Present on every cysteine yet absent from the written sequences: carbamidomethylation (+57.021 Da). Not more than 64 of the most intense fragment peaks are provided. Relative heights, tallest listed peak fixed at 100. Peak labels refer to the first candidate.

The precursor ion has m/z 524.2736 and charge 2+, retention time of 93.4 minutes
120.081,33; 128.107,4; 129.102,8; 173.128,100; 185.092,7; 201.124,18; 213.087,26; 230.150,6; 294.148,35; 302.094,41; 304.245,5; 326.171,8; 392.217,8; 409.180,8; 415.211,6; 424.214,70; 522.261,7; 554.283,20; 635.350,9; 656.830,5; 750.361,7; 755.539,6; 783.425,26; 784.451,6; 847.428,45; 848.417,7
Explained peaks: 294.148 y2; 409.180 y3; 522.261 y4; 635.350 y5; 750.361 y6; 847.428 y7; 424.214 y7(2+); 201.124 b2; 129.102 y1-18; 230.150 y2-64; 783.425 y7-64; 392.217 y7-64(2+); 415.211 y7-18(2+); 173.128 a2; 185.092 int PD-28; 213.087 int PD; 326.171 int IPD; 554.283 int PDLLD
Candidates:
1. SIPDLLDM(+15.99)K (firm, 99%)
PTMs: oxidation on M8 | Calculated monoisotopic mass: 1046.5318 Da | Mass error: +0.8 ppm | Matched intensity: 80% | Bond coverage: 6 of 8 | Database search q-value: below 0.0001 | From protein: ATP-dependent DNA helicase (BSQ49_01095, A0A3S6QM28) | Location: 472-480 | Residues whose order the peaks leave open: S1-I2, M8-K9

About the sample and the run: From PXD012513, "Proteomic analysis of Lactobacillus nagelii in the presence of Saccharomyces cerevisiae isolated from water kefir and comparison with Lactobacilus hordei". Label-free proteomics of water kefir lactic acid bacteria (Lactobacillus nagelii and Lactobacillus hordei) grown alone or in co-culture with Saccharomyces cerevisiae, to predict metabolic exchange between bacteria and yeast. Cultures were grown in water kefir medium for 10 h in triplicate; this dataset holds a single-culture L. hordei run. The sample: organism: Liquorilactobacillus hordei; strain: TMW 1.1822; material: whole culture cells; treatment: none (single culture); time: 10 hour; medium: water kefir medium. Digestion enzyme: trypsin. Mass spectrometer Q Exactive HF, fragmentation HCD.